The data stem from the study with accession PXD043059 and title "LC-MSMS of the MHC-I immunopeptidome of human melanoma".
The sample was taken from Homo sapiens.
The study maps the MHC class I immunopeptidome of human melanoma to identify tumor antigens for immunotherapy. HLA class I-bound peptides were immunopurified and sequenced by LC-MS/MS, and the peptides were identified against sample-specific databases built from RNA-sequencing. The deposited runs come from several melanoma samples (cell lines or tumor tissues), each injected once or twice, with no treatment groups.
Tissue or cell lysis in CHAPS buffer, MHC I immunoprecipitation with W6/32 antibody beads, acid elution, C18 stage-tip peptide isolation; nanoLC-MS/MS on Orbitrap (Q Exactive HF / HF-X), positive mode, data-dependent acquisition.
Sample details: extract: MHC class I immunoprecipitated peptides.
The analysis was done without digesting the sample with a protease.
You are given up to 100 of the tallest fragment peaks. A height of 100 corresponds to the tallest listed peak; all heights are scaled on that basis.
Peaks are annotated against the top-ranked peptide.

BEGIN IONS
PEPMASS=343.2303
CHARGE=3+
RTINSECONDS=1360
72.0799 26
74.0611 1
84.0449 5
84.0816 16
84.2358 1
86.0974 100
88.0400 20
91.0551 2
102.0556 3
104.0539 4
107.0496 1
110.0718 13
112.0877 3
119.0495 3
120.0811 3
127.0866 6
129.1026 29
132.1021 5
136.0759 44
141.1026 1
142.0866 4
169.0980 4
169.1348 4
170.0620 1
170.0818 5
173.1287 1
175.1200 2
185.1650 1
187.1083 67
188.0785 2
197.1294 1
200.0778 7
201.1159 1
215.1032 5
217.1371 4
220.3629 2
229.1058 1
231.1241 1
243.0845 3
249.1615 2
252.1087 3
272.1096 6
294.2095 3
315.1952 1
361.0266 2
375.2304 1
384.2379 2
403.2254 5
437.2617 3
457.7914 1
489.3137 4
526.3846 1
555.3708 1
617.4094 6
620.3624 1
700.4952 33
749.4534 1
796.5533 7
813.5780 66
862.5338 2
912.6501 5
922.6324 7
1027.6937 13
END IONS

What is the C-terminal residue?
L/I (leucine or isoleucine).

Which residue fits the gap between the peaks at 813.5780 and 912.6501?
Gap of 99.0721 observed, consistent with residue mass 99.0684 for valine (V).

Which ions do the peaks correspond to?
[(72.0799, "imm V"), (84.0816, "imm K-NH3"), (86.0974, "imm L/I"), (88.0400, "a1"), (112.0877, "imm R-NH3"), (132.1021, "y1"), (187.1083, "a2"), (215.1032, "b2"), (526.3846, "internal-LKRK"), (555.3708, "y4-NH3"), (700.4952, "y5"), (796.5533, "y6-NH3"), (813.5780, "y6"), (912.6501, "y7")]

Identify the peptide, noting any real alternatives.
  DVLKRKRL (secure, 98%)

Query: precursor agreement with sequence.
theoretical_mz=343.2293; error=+2.8 ppm.

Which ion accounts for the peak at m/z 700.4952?
m/z 700.4952 is labelled y5, which refers to the last 5 residues (KRKRL), charge 1+.